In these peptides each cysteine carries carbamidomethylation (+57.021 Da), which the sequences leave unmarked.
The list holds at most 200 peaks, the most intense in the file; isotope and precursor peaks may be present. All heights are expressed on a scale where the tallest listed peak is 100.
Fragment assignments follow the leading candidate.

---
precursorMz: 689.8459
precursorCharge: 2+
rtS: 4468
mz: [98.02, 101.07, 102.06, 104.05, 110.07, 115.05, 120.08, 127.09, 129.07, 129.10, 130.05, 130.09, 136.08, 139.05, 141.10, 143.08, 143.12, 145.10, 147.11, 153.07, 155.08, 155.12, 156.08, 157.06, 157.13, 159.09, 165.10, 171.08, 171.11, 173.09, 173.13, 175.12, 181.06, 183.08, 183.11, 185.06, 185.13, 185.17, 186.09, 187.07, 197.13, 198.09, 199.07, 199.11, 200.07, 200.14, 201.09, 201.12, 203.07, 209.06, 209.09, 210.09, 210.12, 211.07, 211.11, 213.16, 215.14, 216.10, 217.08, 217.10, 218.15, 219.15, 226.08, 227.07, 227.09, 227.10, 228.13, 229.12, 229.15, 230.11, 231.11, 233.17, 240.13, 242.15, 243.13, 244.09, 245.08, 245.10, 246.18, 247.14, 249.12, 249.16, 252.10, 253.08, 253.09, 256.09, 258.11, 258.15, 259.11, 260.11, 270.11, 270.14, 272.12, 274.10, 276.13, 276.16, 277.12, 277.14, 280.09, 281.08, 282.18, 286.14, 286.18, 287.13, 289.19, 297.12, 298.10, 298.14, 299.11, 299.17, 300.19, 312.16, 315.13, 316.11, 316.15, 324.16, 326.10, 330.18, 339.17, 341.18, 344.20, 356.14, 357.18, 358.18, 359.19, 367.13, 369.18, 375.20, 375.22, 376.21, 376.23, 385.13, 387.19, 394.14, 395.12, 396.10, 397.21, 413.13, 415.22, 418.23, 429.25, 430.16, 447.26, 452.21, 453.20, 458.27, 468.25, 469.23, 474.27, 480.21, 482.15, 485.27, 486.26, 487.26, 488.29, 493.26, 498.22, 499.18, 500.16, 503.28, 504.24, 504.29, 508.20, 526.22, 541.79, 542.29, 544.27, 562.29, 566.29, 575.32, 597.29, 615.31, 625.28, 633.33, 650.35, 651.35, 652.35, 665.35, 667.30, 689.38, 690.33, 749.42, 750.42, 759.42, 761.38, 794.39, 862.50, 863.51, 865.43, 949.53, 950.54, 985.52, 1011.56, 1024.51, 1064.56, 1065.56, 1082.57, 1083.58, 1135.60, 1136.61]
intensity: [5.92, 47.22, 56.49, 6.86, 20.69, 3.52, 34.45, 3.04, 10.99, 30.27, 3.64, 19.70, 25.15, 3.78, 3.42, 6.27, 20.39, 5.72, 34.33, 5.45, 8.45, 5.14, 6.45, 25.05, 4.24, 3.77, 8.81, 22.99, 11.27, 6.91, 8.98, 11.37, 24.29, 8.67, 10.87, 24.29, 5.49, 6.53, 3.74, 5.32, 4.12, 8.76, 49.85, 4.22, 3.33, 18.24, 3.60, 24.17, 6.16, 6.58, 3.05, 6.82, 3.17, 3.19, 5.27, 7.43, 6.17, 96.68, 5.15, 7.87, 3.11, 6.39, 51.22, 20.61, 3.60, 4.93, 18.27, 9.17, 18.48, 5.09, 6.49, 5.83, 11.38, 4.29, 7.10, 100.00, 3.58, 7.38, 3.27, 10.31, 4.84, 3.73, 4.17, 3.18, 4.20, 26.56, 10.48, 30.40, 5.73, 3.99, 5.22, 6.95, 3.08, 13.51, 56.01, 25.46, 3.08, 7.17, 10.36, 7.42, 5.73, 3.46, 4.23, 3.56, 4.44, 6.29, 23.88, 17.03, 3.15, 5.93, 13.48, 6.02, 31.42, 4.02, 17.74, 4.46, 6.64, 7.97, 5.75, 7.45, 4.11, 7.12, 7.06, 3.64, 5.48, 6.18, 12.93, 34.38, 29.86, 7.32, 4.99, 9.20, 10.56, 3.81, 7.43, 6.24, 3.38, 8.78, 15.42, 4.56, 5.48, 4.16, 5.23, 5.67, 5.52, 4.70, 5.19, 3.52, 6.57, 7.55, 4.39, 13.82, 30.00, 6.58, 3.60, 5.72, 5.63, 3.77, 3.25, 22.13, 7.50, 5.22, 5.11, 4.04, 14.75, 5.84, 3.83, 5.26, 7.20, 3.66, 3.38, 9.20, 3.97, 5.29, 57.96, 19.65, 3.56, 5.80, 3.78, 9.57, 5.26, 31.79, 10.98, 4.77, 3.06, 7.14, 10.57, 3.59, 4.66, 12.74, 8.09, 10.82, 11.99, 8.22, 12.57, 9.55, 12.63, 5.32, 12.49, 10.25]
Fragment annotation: Imm-Q = 101.07, Imm-E = 102.06, Imm-F = 120.08, y1-H2O = 129.10, y1-NH3 = 130.09, y1 = 147.11, int EA-CO = 173.09, int SL-CO = 173.13, int EA-H2O = 183.08, int SL-H2O = 183.11, int DS-H2O = 185.06, int LV-CO = 185.17, int AD = 187.07, int QV-CO = 200.14, int EA = 201.09, int SL = 201.12, int DS = 203.07, int VE-H2O = 211.11, int LV = 213.16, a2 = 216.10, a2 13C = 217.10, int VF-CO = 219.15, b2-H2O = 226.08, b2-NH3 = 227.07, b2-H2O 13C = 227.09, int QV = 228.13, int VE = 229.12, b2 = 244.09, b2 13C = 245.10, int VF = 247.14, int ADS-H2O = 256.09, y2-H2O = 258.15, int ADS = 274.10, int FQ = 276.13, y2 = 276.16, int FQ 13C = 277.14, int SLV-H2O = 282.18, a3 = 287.13, b3-H2O = 297.12, b3-NH3 = 298.10, int DSL-H2O = 298.14, b3-NH3 13C = 299.11, int SLV = 300.19, b3 = 315.13, int EAD = 316.11, int DSL = 316.15, int QVE-H2O = 339.17, int QVE = 357.18, int QVE 13C = 358.18, int VFQ = 375.20, y3 = 375.22, int VFQ 13C = 376.21, y3 13C = 376.23, int ADSL = 387.19, b4-NH3 = 413.13, int DSLV = 415.22, b4 = 430.16, int SLVF = 447.26, int VFQV = 474.27, y4-H2O = 485.27, y4-NH3 = 486.26, y4-NH3 13C = 487.26, int LVFQ = 488.29, b5-H2O = 499.18, b5-NH3 = 500.16, y4 = 503.28, int FQVE = 504.24, y4 13C = 504.29, y5-NH3 = 633.33, y5 = 650.35, y5 13C = 651.35, y5 13C2 = 652.35, y6 = 749.42, y6 13C = 750.42, y7 = 862.50, y7 13C = 863.51, y8 = 949.53, y8 13C = 950.54, y9 = 1064.56, y9 13C = 1065.56, y10 = 1135.60, y10 13C = 1136.61
Putative peptide: NEADSLVFQVEK (high)
Molecular formula: C60H95N15O22; Calculated mass: 1377.6776 Da; Matched intensity: 63%; Bond coverage: 10 of 11; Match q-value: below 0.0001; Residues whose order the peaks leave open: N1-E2

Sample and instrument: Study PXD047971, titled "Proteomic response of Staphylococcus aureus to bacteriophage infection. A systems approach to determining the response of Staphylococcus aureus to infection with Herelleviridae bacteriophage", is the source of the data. The biological source of the sample is Staphylococcus aureus. Protease used: trypsin. Run on Q Exactive HF.